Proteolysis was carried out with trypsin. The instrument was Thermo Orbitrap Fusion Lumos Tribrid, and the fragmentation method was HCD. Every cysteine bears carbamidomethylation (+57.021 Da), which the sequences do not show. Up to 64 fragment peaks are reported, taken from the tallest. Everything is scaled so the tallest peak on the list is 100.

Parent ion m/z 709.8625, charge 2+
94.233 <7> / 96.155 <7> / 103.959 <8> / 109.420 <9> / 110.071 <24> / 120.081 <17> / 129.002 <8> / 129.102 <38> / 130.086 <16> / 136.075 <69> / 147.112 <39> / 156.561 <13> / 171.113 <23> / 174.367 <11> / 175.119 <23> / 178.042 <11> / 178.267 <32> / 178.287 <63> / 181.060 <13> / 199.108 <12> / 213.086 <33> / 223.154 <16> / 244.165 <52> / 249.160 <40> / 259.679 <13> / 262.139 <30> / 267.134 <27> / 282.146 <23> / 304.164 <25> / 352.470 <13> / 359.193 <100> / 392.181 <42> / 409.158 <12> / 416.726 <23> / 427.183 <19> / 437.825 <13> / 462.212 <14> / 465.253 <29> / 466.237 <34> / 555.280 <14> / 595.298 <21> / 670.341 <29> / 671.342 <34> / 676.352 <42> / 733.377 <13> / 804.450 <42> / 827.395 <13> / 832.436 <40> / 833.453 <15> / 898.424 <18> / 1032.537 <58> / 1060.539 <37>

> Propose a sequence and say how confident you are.
HLGRPDGVPMPDK, very strong

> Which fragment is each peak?
Imm-H	110.071
y1-H2O	129.102
y1-NH3	130.086
y1	147.112
a2	223.154
y2	262.139
y3	359.193
b8++	416.726
b9++	465.253
b6	676.352
b7	733.377
a8	804.450
b8	832.436
a10	1032.537
b10	1060.539

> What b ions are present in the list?
b6, b7, b8, b9 and b10.

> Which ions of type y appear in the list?
y1, y2 and y3.

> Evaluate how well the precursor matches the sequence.
Theoretical m/z = 709.8641, thus error = -2.2 ppm.

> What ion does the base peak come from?
That peak, m/z 359.193, is y3: the last 3 residues (PDK), charge 1+.